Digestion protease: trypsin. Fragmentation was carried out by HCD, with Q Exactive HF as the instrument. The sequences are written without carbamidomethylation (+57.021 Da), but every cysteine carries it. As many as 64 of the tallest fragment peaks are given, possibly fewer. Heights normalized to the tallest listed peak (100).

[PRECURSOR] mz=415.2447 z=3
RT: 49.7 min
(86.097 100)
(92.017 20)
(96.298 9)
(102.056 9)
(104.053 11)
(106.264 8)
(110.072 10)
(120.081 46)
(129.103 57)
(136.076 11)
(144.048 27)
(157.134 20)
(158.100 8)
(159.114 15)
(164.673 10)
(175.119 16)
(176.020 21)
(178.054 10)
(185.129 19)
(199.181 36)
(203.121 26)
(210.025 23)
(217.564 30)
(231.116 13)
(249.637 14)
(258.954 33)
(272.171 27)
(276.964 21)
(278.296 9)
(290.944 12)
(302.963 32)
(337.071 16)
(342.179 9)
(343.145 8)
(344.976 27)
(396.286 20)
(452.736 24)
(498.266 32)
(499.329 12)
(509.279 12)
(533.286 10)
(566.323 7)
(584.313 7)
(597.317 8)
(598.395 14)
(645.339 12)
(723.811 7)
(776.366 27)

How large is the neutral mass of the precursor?
The value is 1242.712 Da, the product of (m/z − 1.00728) and 3.

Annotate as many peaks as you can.
imm(L/I) 86.097 | imm(E) 102.056 | imm(M) 104.053 | y1 175.119 | a2 199.181 | int. NLN 342.179 | y7^2 452.736 | y8^2 509.279 | y4 533.286 | y6 776.366

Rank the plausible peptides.
LILKENLNMR
Confidence: 98%

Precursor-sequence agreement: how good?
The error is +0.4 ppm relative to the theoretical m/z of 415.2446.

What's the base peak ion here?
That peak, m/z 86.097, is imm(L/I): the immonium ion of leucine or isoleucine.

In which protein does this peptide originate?
Protein GVQW3 (GVQW3, Q3ZCU0), residues 106 to 115.